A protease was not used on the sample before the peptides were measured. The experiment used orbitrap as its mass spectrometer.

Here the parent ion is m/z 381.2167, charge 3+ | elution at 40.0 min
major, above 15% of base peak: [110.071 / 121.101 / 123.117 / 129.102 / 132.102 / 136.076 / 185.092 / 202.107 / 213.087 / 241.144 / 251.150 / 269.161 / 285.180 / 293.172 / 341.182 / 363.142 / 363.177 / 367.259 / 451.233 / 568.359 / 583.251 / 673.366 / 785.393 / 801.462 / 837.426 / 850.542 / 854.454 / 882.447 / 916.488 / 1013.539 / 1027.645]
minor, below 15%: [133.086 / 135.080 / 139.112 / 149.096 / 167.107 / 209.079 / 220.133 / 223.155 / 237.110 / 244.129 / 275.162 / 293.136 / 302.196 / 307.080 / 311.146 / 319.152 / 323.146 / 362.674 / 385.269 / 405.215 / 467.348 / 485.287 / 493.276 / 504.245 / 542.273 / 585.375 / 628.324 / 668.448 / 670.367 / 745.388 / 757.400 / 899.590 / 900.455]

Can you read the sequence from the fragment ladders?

The precursor at m/z 381.2167 with charge 3+ has a neutral mass of 1140.628 Da.

y series (read from the C-terminus; start 19.018, water plus a proton):
y1 132.102: +113.084 = L/I
y2 269.161: +137.059 = H
y ion 673.366: +404.205 = an unresolved gap
y ion 801.462: +128.096 = K
y ion 916.488: +115.026 = D
y ion 1013.539: +97.051 = P
Remaining mass between the last y ion and MH+: 128.10 = K

Partial sequence: KPDK<404.205>HL. Mass does not tell L from I, so L stands for either.

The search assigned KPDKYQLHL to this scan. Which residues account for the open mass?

YQL weighs 404.206, for the gap of 404.205.
Its calculated mass is 1140.629 Da, and the precursor gives 1140.628.

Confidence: very high
Fragment annotation: y_1 at 132.10, y_2 at 269.16, y_5 at 673.37, y_6 at 801.46, y_7 at 916.49, y_8 at 1013.54, b_3 at 341.18, y_2-H2O at 251.15, y_4-NH3 at 493.28, YQL internal at 405.22, PDKY internal at 504.25, YQLH internal at 542.27, PDKYQL internal at 745.39, imm(H) at 110.07, imm(Y) at 136.08